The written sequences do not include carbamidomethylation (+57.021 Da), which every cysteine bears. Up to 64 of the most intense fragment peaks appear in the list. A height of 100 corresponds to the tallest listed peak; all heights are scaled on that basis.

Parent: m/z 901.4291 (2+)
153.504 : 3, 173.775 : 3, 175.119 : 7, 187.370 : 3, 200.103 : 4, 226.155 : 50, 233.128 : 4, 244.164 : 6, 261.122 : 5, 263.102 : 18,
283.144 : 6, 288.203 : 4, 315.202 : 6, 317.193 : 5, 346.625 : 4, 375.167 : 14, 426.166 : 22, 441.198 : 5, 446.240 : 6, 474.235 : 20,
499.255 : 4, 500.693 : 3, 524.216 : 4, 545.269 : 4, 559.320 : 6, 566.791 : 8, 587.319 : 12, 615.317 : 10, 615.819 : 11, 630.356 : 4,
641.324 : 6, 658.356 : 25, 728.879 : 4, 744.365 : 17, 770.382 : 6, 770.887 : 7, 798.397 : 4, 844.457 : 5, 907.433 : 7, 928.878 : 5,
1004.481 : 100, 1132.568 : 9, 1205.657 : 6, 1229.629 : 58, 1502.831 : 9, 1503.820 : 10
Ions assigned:
y9	1004.481
y11	1229.629
PK internal	226.155
b3	426.166
b2	263.102
y7	744.365
YPN internal	375.167
y11++ isotope	615.819
y11++	615.317
y10	1132.568
y10++	566.791
y1	175.119
y13++ isotope	770.887
y8	907.433
y13++	770.382
y4	446.240
PY internal	261.122
y3	317.193
PY-CO internal	233.128
Top hit: FDYFPKPYPNSEAAR (confidence 0.99)
Modifications: none | Precursor error: -1.9 ppm | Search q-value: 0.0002 | Taxon: Homo sapiens | Neutral mass: 1800.844 Da | Residues the ladder does not order: F1-D2, P9-S11

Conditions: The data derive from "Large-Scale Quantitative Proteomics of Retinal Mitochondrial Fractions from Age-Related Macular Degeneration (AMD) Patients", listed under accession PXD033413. In terms of species, the sample is from Homo sapiens. Sample conditions: material: retinal pigment epithelium, organelle-enriched fraction; clinical group: early AMD (Minnesota Grading System stage 2). Protein cleavage by trypsin. Source instrument: Orbitrap Fusion Lumos.